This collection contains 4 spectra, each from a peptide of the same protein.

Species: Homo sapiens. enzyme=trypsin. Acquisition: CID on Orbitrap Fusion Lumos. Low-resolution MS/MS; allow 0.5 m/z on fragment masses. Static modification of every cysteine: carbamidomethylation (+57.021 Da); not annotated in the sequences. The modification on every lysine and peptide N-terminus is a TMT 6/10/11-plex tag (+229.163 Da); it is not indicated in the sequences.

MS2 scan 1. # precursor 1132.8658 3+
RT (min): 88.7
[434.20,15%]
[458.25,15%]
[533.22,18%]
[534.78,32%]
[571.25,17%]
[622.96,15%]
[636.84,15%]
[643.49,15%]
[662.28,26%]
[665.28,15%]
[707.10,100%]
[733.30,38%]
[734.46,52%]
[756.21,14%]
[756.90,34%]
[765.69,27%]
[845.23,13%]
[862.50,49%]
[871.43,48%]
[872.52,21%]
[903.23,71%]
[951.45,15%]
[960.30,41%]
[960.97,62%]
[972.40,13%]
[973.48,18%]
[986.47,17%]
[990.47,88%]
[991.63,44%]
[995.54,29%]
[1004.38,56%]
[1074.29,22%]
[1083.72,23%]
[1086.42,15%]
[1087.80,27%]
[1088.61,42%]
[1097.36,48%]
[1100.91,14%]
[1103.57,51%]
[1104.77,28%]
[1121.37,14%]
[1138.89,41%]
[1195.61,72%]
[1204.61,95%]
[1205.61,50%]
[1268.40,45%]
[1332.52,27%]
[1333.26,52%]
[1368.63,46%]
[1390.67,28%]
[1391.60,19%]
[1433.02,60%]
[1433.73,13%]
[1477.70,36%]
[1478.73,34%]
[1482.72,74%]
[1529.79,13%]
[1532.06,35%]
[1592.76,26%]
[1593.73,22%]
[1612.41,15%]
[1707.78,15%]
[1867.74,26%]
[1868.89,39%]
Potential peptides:
- VEIYHGGTWGTVCDDSWTIQEAEVVCR | 0.99
Annotation: 434.20 = y3; 458.25 = b2; 533.22 = y4; 571.25 = b3; 636.84 = b9(2+); 662.28 = y5; 665.28 = b10(2+); 733.30 = y6; 734.46 = b4; 765.69 = b12(2+); 862.50 = y7; 871.43 = b5; 872.52 = b5 iso1; 903.23 = b14(2+); 951.45 = b15-18(2+); 960.30 = b15(2+); 972.40 = y8-18; 973.48 = y8-17; 990.47 = y8; 991.63 = y8 iso1; 1004.38 = b16(2+); 1097.36 = b17(2+); 1103.57 = y9; 1104.77 = y9 iso1; 1204.61 = y10; 1205.61 = y10 iso1; 1268.40 = b20(2+); 1332.52 = b21(2+) or y23(2+); 1368.63 = b22(2+); 1390.67 = y11; 1391.60 = y11 iso1; 1433.02 = b23(2+); 1477.70 = y12; 1478.73 = y12 iso1; 1529.79 = b12; 1532.06 = b25(2+); 1592.76 = y13; 1593.73 = y13 iso1; 1707.78 = y14; 1867.74 = y15

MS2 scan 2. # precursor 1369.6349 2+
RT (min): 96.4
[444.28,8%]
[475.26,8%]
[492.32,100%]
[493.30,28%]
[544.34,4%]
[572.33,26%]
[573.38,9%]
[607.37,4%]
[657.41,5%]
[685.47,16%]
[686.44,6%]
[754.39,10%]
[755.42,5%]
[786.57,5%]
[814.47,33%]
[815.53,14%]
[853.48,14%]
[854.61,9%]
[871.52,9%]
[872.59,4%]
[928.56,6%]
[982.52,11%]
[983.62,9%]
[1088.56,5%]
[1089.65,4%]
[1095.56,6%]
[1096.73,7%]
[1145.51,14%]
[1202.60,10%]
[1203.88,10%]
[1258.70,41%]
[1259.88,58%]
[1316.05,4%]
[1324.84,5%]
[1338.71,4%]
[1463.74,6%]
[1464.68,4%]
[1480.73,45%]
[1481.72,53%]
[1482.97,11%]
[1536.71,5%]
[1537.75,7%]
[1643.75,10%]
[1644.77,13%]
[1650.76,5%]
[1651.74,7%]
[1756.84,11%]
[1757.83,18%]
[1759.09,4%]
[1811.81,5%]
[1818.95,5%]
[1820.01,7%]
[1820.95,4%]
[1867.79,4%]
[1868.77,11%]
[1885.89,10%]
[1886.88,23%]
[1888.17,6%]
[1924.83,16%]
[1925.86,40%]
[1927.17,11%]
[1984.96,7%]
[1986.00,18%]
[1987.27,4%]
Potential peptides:
- DVQLEGGCNYDYIEVFDGPYR | 0.99
Annotation: 444.28 = b2; 475.26 = y4-17; 492.32 = y4; 493.30 = y4 iso1; 544.34 = a3; 572.33 = b3; 573.38 = b3 iso1; 607.37 = y5; 657.41 = a4; 685.47 = b4; 686.44 = b4 iso1; 754.39 = y6; 755.42 = y6 iso1; 786.57 = a5; 814.47 = b5; 815.53 = b5 iso1; 853.48 = y7 or b6-18; 871.52 = b6; 872.59 = b6 iso1; 928.56 = b7; 982.52 = y8; 1088.56 = b8; 1089.65 = b8 iso1; 1095.56 = y9; 1202.60 = b9; 1258.70 = y10; 1463.74 = b11-17; 1464.68 = b11-17 iso1; 1480.73 = b11; 1536.71 = y12; 1643.75 = b12; 1650.76 = y13; 1756.84 = b13; 1868.77 = b14-17; 1885.89 = b14; 1924.83 = y16; 1984.96 = b15

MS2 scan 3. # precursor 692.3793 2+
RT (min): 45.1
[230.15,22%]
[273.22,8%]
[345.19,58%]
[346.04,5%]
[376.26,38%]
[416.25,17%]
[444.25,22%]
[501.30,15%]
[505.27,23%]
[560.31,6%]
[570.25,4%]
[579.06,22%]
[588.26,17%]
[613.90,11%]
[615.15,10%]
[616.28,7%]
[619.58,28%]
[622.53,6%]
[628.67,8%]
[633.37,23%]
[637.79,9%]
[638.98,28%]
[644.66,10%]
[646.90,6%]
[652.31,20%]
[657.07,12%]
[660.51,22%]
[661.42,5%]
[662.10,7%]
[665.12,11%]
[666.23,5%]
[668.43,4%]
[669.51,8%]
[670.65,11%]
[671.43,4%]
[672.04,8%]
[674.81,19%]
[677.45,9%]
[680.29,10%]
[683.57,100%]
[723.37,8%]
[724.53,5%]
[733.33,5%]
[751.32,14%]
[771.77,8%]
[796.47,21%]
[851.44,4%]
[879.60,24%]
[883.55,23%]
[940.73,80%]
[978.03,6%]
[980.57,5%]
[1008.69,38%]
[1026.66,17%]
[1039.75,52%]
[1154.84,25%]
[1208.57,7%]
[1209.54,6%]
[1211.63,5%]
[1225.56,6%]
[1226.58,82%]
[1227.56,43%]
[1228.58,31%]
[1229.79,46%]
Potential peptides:
- DVGSYQEK | 0.99
Annotation: 345.19 = b1; 376.26 = y1; 416.25 = a2; 444.25 = b2; 501.30 = b3; 505.27 = y2; 560.31 = a4; 570.25 = b4-18; 588.26 = b4; 633.37 = y3; 683.57 = p-18(2+); 723.37 = a5; 733.33 = b5-18; 751.32 = b5; 796.47 = y4; 851.44 = a6; 879.60 = b6; 883.55 = y5; 940.73 = y6; 980.57 = a7; 1008.69 = b7; 1039.75 = y7

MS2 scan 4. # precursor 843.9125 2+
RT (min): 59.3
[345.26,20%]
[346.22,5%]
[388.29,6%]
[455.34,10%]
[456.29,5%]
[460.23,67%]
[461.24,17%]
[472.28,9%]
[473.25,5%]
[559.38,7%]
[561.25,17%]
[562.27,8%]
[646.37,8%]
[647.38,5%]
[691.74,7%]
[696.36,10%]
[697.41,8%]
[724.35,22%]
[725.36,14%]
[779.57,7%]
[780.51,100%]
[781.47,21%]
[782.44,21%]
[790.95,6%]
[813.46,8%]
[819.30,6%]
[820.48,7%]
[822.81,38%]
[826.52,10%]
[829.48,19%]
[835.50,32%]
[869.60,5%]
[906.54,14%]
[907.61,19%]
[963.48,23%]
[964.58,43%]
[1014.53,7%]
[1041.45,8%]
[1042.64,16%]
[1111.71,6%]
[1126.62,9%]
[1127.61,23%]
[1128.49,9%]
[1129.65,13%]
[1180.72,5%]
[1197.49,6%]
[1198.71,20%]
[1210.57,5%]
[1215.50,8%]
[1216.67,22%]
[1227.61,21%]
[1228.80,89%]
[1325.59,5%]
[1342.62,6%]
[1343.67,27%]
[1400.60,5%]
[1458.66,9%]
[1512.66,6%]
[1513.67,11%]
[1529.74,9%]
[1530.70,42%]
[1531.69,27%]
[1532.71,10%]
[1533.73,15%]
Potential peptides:
- DDTYGPYSSPSLR | 0.99
Annotation: 345.26 = b1; 455.34 = y4-17; 460.23 = b2; 461.24 = b2 iso1; 472.28 = y4; 559.38 = y5; 561.25 = b3; 562.27 = b3 iso1; 646.37 = y6; 696.36 = a4; 724.35 = b4; 725.36 = b4 iso1; 906.54 = y8; 963.48 = y9; 1041.45 = b7; 1126.62 = y10; 1197.49 = b9-18; 1210.57 = y11-17; 1215.50 = b9; 1227.61 = y11; 1325.59 = y12-17; 1342.62 = y12; 1512.66 = b12

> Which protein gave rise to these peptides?
Scavenger receptor cysteine-rich domain-containing protein DMBT1 (DMBT1, Q9UGM3).